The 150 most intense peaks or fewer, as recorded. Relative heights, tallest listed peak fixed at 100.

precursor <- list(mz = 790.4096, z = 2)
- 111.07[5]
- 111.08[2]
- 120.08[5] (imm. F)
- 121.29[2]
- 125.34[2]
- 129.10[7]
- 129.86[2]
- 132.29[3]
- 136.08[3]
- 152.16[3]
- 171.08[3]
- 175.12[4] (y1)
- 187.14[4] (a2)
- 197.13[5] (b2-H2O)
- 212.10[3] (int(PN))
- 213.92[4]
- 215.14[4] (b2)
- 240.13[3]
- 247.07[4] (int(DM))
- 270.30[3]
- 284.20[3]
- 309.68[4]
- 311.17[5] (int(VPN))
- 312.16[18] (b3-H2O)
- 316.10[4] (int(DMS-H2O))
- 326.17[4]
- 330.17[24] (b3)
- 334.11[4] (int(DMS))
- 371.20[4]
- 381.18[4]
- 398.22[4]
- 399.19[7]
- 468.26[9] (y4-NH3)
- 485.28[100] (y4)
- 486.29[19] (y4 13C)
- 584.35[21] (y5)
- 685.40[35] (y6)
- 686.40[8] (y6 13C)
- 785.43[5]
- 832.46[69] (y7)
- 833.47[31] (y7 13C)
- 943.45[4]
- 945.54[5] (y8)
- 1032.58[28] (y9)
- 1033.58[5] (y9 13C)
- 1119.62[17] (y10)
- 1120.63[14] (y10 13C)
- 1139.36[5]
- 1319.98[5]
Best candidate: LTDMSSIFTVPNVR, probability 99%
Modifications: none | Elemental formula: C69H114N18O22S | Theoretical neutral mass: 1578.8076 Da | Precursor error: -1.9 ppm | Explained intensity: 83% | Protein match: Cyclin-dependent kinase 14 (CDK14, O94921) | Organism: Homo sapiens | Order taken from the database: L1-T2, P11-V13

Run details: The sample is from Homo sapiens. Ions fragmented via HCD.